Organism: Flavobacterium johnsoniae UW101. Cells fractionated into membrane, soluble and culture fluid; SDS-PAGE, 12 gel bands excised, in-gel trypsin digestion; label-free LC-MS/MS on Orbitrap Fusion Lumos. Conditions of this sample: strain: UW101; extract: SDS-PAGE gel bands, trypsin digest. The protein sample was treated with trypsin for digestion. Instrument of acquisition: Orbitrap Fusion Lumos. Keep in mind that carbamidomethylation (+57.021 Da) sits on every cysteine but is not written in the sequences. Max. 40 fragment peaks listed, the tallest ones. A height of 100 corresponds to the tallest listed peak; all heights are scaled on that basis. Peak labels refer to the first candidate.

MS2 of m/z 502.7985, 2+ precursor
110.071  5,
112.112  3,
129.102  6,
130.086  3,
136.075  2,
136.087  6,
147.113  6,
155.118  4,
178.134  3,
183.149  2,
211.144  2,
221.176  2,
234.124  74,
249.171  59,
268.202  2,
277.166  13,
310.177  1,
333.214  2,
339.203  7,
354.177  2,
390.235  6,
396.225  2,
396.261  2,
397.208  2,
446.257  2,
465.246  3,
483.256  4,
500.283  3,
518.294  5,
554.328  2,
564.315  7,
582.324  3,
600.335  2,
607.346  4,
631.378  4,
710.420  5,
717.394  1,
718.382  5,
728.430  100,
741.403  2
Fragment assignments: [(147.113, "y1 +K"), (333.214, "y3 +SV"), (390.235, "y4 +G"), (518.294, "y5 +Q"), (631.378, "y6 +L"), (728.430, "y7 +P"), (277.166, "b2 +[Delta:H(2)C(2)]-IH"), (129.102, "y1-H2O"), (130.086, "y1-NH3"), (500.283, "y5-H2O"), (710.420, "y7-H2O"), (741.403, "b7-H2O"), (112.112, "a1"), (249.171, "a2"), (183.149, "PL-CO internal"), (211.144, "PL internal"), (339.203, "PLQ internal"), (396.225, "PLQG internal"), (483.256, "PLQGS internal"), (582.324, "PLQGSV internal"), (110.071, "imm. H")]
Possible sequences:
1) [Delta:H(2)C(2)]-IHPLQGSVK, probability 80%